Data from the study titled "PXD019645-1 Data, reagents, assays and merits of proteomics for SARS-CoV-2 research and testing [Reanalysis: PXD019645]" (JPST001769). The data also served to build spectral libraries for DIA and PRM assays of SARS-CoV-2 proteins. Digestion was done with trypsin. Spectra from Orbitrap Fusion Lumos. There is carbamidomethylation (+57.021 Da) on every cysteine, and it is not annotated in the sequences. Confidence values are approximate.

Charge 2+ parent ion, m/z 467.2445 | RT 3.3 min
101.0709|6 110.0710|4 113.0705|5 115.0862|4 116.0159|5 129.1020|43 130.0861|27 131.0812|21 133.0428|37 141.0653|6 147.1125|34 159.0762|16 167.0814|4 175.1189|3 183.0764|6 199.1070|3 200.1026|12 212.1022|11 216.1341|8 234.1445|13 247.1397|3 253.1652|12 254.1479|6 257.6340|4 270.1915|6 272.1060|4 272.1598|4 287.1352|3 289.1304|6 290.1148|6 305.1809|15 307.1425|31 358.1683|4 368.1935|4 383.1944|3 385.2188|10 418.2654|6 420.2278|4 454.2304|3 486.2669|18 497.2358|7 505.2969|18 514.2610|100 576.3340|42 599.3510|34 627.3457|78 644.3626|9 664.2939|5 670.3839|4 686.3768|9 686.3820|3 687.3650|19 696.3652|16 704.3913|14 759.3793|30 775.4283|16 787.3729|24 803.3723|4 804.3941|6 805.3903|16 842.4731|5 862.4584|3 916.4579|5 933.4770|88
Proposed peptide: IRDELCK (prob. 99%)
Modifications: only the fixed ones
Molecular formula: C38H68N12O13S
Theoretical neutral mass: 932.4750 Da
Mass error: -0.5 ppm
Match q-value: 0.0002
Order not fixed by the main ion series: I1-R2
Ions assigned: 129.1020 [y1-H2O], 130.0861 [y1-NH3], 133.0428 [immonium C(cam)], 147.1125 [y1], 253.1652 [b2-NH3], 257.6340 [b4^2+], 270.1915 [b2], 289.1304 [y2-H2O], 290.1148 [y2-NH3], 307.1425 [y2], 368.1935 [b3-NH3], 385.2188 [b3], 420.2278 [y3], 486.2669 [a4], 497.2358 [b4-NH3], 514.2610 [b4], 599.3510 [a5], 627.3457 [b5], 664.2939 [y5], 759.3793 [a6], 787.3729 [b6], 803.3723 [y6-NH3], 933.4770 [parent]